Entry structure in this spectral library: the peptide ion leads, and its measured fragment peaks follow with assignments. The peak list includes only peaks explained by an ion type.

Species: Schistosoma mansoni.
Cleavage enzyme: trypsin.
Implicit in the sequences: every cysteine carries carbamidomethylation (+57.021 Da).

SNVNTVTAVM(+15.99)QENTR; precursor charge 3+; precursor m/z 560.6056
157.108 7 y1-H2O
175.119 78 y1
185.055 13 b2-NH3
202.082 86 b2
315.166 47 internal VNT
390.210 33 y3
397.180 23 b4-H2O
519.251 36 y4
647.306 100 y5
730.348 93 y6-CH4SO
794.344 43 y6
893.411 11 y7
900.452 12 y8-CH4SO
964.457 12 y8
1001.497 41 y9-CH4SO
Certainty: 0.99

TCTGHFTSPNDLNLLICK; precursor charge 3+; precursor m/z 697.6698
147.113 30 y1
262.086 15 b2
289.133 11 y2-H2O
290.116 6 y2-NH3
296.135 13 internal TGH
307.143 100 y2
327.130 40 internal PND
341.218 22 internal LNL
414.161 9 internal SPND
420.228 41 y3
443.203 9 internal TGHF
456.245 5 internal DLNL
529.218 10 a5
533.312 38 y4
557.214 14 b5
646.394 29 y5
676.287 6 a6
686.269 6 b6-H2O
704.281 29 b6
743.414 4 y6-NH3
760.439 52 y6
787.317 11 b7-H2O
805.332 22 b7
864.367 6 a8
873.518 18 y7
874.352 47 b8-H2O
892.362 34 b8
988.550 9 y8
1102.597 9 y9
1218.480 26 b11
Certainty: 0.99

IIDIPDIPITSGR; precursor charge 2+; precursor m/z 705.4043
175.119 2 y1
185.092 2 internal PD-CO
199.181 25 a2
201.123 8 internal ID-CO
213.087 6 internal PD
215.139 2 internal IT
227.175 14 b2
229.118 3 internal ID
312.191 1 internal PIT
326.172 3 internal DIP
342.202 49 b3
423.225 1 internal PDIP
613.333 1 y6-NH3
630.357 22 y6
725.431 1 y7-H2O
743.441 47 y7
858.467 4 y8
937.507 2 y9-H2O
938.499 2 y9-NH3
955.521 100 y9
1068.599 5 y10
1183.629 20 y11
Certainty: 0.99

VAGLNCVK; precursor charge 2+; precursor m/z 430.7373
72.082 100 Imm-V
84.082 1 Imm-K-NH3
86.097 20 Imm-L/I
101.071 1 internal AG-CO
129.066 3 internal AG
129.102 3 y1-H2O
143.118 32 a2
147.113 3 y1
171.113 15 b2
228.135 4 b3
275.081 1 internal NC
285.156 3 internal GLN
406.212 6 y3
445.189 2 internal GLNC
503.227 2 y4-NH3
520.255 11 y4
633.343 2 y5
690.359 24 y6
761.396 15 y7
Certainty: 0.99

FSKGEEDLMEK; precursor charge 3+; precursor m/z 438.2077
104.053 6 Imm-M
120.081 100 Imm-F
129.102 49 y1-H2O
130.087 9 y1-NH3
147.113 13 y1
187.072 2 internal GE
201.124 3 internal DL-CO
207.113 3 a2
216.135 8 internal SK
229.119 3 internal DL
233.096 1 internal ME-CO
258.145 12 y2-H2O
261.091 3 internal ME
276.155 9 y2
402.198 1 internal SKGE
407.196 19 y3
503.249 1 y4-NH3
520.281 8 y4
549.270 3 b5
635.305 5 y5
678.310 1 b6
746.344 1 y6-H2O
764.351 1 y6
775.329 1 b7-H2O
793.338 6 b7
932.399 10 y8-H2O
950.415 27 y8
Certainty: 0.99

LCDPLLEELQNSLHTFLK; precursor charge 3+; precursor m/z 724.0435
246.127 50 a2
260.197 15 y2
274.122 84 b2
324.228 19 internal PLL
326.172 65 internal DPL
372.178 17 internal LEE
389.150 48 b3
407.266 38 y3
439.256 25 internal DPLL
453.274 11 internal PLLE
486.203 13 b4
508.315 68 y4
582.312 20 internal PLLEE
599.289 23 b5
645.371 72 y5
758.456 24 y6
827.470 21 y7-H2O
845.487 15 y7
959.531 100 y8
1070.557 62 y9-NH3
1200.676 53 y10
1329.720 60 y11
1458.754 45 y12
1571.828 27 y13
Certainty: 0.99